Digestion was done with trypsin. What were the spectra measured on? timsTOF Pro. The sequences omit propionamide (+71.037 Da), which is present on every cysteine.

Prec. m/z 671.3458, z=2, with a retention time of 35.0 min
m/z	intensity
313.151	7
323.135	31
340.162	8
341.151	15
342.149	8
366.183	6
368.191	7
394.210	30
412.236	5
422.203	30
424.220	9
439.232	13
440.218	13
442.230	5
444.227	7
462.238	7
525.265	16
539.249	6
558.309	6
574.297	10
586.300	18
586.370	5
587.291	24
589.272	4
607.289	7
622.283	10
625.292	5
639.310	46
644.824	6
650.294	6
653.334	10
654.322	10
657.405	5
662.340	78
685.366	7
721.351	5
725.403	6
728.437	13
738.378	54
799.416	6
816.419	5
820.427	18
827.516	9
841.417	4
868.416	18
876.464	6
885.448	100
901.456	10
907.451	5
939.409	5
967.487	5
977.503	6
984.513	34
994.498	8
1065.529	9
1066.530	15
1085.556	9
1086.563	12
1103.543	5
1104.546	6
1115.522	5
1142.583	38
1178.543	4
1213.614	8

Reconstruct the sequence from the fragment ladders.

Precursor m/z 671.3458, charge 2+, neutral mass 1340.677 Da.

y series, C-terminal end first, starting from the mass of water plus a proton (19.018):
y 424.220: +405.202 = a stretch that the mass alone does not identify
y 525.265: +101.045 = T
y 639.310: +114.045 = N
y 738.378: +99.068 = V
y 885.448: +147.070 = F
y 984.513: +99.065 = V
y 1085.556: +101.043 = T
y 1142.583: +57.027 = G
y 1213.614: +71.031 = A
Between the last y ion and the whole peptide (MH+): 128.07 = Q

Putting the steps together: QAGTVFVNT[405.202 Da]. This is not a full sequence.

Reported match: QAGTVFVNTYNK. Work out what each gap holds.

- YNK: calculated 405.201, observed 405.202
Total: 1340.672 Da calculated, 1340.677 Da from the precursor.

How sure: firm
Fragment assignments: 424.220 [y3] | 525.265 [y4] | 639.310 [y5] | 738.378 [y6] | 885.448 [y7] | 984.513 [y8] | 1085.556 [y9] | 1142.583 [y10] | 1213.614 [y11] | 622.283 [y5-NH3] | 721.351 [y6-NH3] | 868.416 [y7-NH3] | 967.487 [y8-NH3] | 340.162 [b4-H2O] | 341.151 [b4-NH3] | 439.232 [b5-H2O] | 440.218 [b5-NH3] | 586.300 [b6-H2O] | 685.366 [b7-H2O] | 799.416 [b8-H2O] | 1178.543 [b11-NH3] | 662.340 [precursor-H2O²⁺]